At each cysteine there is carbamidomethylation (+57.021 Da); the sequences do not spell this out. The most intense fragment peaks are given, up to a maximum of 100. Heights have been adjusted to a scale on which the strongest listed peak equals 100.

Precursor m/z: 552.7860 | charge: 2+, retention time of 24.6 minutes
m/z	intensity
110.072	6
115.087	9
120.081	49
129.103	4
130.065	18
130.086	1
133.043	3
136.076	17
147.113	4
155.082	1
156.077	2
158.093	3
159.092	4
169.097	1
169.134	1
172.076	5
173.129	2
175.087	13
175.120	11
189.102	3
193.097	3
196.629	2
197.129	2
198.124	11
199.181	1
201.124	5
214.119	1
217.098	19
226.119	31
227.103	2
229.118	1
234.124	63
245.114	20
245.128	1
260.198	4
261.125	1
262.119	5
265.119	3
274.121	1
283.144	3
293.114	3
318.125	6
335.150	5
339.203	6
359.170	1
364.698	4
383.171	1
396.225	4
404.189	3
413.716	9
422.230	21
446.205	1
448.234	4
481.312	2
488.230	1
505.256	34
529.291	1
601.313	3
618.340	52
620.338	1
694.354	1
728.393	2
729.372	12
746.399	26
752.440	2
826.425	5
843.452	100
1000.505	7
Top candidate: NFPQLGLCR 0.99
Modified residues: only the fixed ones; Calculated monoisotopic mass: 1103.5546 Da; Precursor mass error: +2.6 ppm; Matched intensity: 71%; Backbone bonds with an ion: 7 of 8; Source protein: WAP four-disulfide core domain protein 2 (WFDC2, Q14508); Protein's organism: Homo sapiens; Observed mass: 1103.557 Da; Stretches of unproven order: N1-F2
Assigned peaks:
120.081	imm(F)
133.043	imm(C(cam))
158.093	y1-NH3
175.120	y1
198.124	internal PQ-CO
226.119	internal PQ
234.124	a2
245.128	internal FP
262.119	b2
274.121	internal LC
318.125	y2-NH3
335.150	y2
339.203	internal PQL
359.170	b3
396.225	internal PQLG
413.716	y7-NH3²⁺
422.230	y7²⁺
448.234	y3
488.230	y4-NH3
505.256	y4
601.313	y5-NH3
618.340	y5
729.372	y6-NH3
746.399	y6
826.425	y7-NH3
843.452	y7

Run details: Source species: Homo sapiens. Proteolysis: trypsin. Measurements were performed with Q Exactive HF as the instrument.